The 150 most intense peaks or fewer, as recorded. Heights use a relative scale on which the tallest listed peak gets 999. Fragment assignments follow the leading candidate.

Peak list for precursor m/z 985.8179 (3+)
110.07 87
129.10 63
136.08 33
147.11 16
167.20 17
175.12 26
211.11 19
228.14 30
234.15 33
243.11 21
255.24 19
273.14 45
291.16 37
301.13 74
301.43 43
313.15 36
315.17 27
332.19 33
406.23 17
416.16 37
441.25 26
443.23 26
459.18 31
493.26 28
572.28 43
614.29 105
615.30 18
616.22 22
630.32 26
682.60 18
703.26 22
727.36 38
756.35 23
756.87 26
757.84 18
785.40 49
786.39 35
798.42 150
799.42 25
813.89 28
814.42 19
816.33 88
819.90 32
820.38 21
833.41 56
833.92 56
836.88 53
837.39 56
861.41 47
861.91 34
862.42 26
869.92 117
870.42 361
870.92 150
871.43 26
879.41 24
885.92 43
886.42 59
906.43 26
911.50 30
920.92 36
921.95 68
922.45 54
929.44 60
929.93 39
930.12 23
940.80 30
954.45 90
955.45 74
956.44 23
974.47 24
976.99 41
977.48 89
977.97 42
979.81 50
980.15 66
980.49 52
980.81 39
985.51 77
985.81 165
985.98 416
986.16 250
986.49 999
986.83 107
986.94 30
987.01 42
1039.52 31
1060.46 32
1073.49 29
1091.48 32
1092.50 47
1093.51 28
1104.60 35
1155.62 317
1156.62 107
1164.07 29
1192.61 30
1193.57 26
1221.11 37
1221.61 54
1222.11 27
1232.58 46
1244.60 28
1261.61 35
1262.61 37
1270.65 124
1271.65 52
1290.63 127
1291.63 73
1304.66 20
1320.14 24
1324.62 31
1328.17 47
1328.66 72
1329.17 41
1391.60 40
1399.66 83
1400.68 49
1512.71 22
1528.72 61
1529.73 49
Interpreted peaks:
y1 147.11
y4 406.23
y5 493.26
y6 630.32
y11 1193.57
y12 1290.63
y22²⁺ 1221.11
y23²⁺ 1270.65
y24²⁺ 1328.17
b2 301.13
b3 416.16
b7 879.41
b14²⁺ 833.41
y1-H2O 129.10
b7-H2O 861.41
a2 273.14
p-H2O³⁺ 979.81
immonium H 110.07
immonium Y 136.08
b14²⁺ iso1 833.92
p-H2O³⁺ iso1 980.15
p-H2O³⁺ iso2 980.49
y22²⁺ iso1 1221.61
y22²⁺ iso2 1222.11
y12 iso1 1291.63
y24²⁺ iso1 1328.66
y24²⁺ iso2 1329.17
Proposed peptide: HYDVHNLYGLSHTKPTYDALHSTTGK [90%]
Formula: C132H195N37O41; Monoisotopic mass: 2954.4311 Da; Error: +0.3 ppm; Explained intensity: 18%; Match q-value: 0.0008; From protein: Sucrase-isomaltase, intestinal (si, A0AC58HWA7); Observed mass: 2954.432 Da; Residues the ladder does not order: H1-Y2, H5-L7, Y8-K14, T16-L20, T23-G25

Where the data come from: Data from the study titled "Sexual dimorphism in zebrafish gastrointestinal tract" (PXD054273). The sample derives from Danio rerio. Sample details: material: gastrointestinal tract. Peptides were produced with trypsin as the protease. Instrument: Q Exactive HF (fragmentation by HCD).